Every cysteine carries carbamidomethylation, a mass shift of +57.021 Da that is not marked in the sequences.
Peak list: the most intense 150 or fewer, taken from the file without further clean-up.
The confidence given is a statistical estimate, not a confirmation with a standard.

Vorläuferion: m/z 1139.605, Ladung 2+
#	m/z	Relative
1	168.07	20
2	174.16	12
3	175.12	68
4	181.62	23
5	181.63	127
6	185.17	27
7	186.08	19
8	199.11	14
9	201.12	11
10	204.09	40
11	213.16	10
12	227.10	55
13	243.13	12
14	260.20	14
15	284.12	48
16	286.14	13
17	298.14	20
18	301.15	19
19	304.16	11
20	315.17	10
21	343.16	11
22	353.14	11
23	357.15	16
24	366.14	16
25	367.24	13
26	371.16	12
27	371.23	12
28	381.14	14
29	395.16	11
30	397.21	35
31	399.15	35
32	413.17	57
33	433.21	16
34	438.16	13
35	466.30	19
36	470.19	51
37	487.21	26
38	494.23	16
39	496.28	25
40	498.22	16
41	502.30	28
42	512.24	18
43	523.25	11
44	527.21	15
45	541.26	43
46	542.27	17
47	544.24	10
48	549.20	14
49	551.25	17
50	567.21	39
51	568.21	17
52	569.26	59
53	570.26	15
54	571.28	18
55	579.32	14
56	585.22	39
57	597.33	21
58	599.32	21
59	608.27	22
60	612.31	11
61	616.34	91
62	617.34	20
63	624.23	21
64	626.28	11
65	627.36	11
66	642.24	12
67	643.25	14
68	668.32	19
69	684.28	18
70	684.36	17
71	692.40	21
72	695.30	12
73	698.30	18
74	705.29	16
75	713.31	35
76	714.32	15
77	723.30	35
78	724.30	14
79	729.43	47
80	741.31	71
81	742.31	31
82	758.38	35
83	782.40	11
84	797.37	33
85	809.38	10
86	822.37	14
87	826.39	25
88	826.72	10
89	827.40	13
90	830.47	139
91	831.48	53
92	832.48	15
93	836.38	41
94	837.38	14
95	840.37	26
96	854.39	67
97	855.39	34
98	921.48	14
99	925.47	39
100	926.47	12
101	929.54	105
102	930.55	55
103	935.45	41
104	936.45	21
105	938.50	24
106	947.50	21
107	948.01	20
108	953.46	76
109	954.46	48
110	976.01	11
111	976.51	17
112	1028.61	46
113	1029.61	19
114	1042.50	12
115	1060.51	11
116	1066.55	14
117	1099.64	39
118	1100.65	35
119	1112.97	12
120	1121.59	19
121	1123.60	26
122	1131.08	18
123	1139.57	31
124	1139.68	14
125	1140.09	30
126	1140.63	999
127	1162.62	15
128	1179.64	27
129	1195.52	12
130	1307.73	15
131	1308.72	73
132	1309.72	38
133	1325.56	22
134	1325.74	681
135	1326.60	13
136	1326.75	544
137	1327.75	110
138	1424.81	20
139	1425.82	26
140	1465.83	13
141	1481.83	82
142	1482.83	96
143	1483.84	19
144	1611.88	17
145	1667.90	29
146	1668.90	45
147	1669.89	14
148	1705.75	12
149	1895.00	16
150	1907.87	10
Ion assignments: 185.17 [a2]; 199.11 [internal PE-CO]; 201.12 [internal VT]; 213.16 [b2]; 227.10 [internal PE]; 260.20 [y2]; 284.12 [internal GPE]; 286.14 [internal LN(+0.98)G]; 298.14 [internal PEA]; 343.16 [internal GEGV]; 357.15 [internal NNQ]; 371.23 [y3-NH3]; 397.21 [internal VPEA]; 399.15 [internal N(+0.98)GPE]; 413.17 [internal PEGE]; 470.19 [internal PEGEG]; 496.28 [internal PEAVV]; 502.30 [y4]; 569.26 [internal PEGEGV]; 570.26 [internal PEGEGV iso1]; 597.33 [internal PEAVVT]; 599.32 [y5-NH3]; 616.34 [y5]; 617.34 [y5 iso1]; 668.32 [b7]; 729.43 [y6]; 797.37 [b8]; 826.39 [a9]; 827.40 [a9 iso1]; 830.47 [y7]; 831.48 [y7 iso1]; 832.48 [y7 iso2]; 836.38 [b9-H2O]; 837.38 [b9-H2O iso1]; 854.39 [b9]; 855.39 [b9 iso1]; 925.47 [a10]; 926.47 [a10 iso1]; 929.54 [y8]; 930.55 [y8 iso1]; 935.45 [b10-H2O]; 936.45 [b10-H2O iso1]; 938.50 [y18-H2O 2+]; 947.50 [y18 2+]; 948.01 [y18 2+ iso1]; 953.46 [b10]; 954.46 [b10 iso1]; 976.01 [y19 2+]; 976.51 [y19 2+ iso1]; 1028.61 [y9]; 1029.61 [y9 iso1]; 1099.64 [y10]; 1100.65 [y10 iso1]; 1131.08 [precursor-NH3 2+]; 1307.73 [y12-H2O]; 1308.72 [y12-NH3]; 1309.72 [y12-NH3 iso1]; 1325.74 [y12]; 1326.75 [y12 iso1]; 1327.75 [y12 iso2]; 1424.81 [y13]; 1425.82 [y13 iso1]; 1481.83 [y14]; 1482.83 [y14 iso1]; 1483.84 [y14 iso2]; 1667.90 [y16]; 1668.90 [y16 iso1]; 1669.89 [y16 iso2]
Best hit: VLN(+0.98)GPEGEGVPEAVVTLNNQIK
Estimated confidence: fairly high, 95%
Not ruled out: -
Elemental formula: C99H164N26O35 | Monoisotopic mass: 2277.1852 Da | Cleavages seen: 16 of 21 | Precursor neutral mass: 2277.195 Da

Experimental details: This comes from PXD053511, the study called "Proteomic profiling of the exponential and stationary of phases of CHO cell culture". Sampled organism(s): Cricetulus griseus. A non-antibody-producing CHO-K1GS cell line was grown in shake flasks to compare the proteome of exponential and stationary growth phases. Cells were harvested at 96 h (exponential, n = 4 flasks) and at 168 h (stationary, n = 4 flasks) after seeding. The sample: strain: CHO-K1GS (non-antibody producing); material: cell pellet; medium: CD FortiCHO with 4 mM L-glutamine; treatment: cycloheximide before harvest; dose: 100 µg/ml for 5 min; time: 96 h (exponential phase). Peptides were generated by digestion with trypsin. Peptides were fragmented with HCD and the spectra were recorded on Orbitrap Eclipse.